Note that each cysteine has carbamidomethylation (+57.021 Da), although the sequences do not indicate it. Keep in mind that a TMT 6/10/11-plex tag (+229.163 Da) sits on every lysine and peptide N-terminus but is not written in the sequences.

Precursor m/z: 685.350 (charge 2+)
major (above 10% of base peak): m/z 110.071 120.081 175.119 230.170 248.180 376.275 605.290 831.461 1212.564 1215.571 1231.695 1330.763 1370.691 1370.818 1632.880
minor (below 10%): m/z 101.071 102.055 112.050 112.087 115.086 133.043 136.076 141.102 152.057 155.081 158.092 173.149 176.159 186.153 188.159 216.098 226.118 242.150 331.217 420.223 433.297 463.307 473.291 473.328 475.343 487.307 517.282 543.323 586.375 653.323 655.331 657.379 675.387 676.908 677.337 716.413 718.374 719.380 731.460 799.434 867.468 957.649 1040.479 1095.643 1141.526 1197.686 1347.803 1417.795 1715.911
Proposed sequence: TNCILFCGR
Posterior probability: 90%
Theoretical neutral mass: 1368.6845 Da | Intensity explained: 27% | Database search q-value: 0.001 | Protein's organism: Homo sapiens | Order not fixed by the main ion series: N2-C3, F6-G8
Peaks accounted for: [(175.12, "y1"), (331.22, "b1"), (605.29, "b3"), (718.37, "b4"), (831.46, "b5"), (158.09, "y1-17"), (112.09, "immonium R-17"), (120.08, "immonium F"), (133.04, "immonium C(cam)"), (230.17, "whole tag")]

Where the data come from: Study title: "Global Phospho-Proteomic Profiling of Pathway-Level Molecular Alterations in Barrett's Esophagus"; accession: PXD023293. Organism: Homo sapiens. Recorded for this sample: material: esophageal biopsy; multiplexed: Barrett's esophagus, paired adjacent normal and non-Barrett's control biopsies. The digest was prepared with trypsin. Instrument for these spectra: Q Exactive HF-X. Processing: isotope clusters collapsed and converted to charge 1; other peaks left as measured.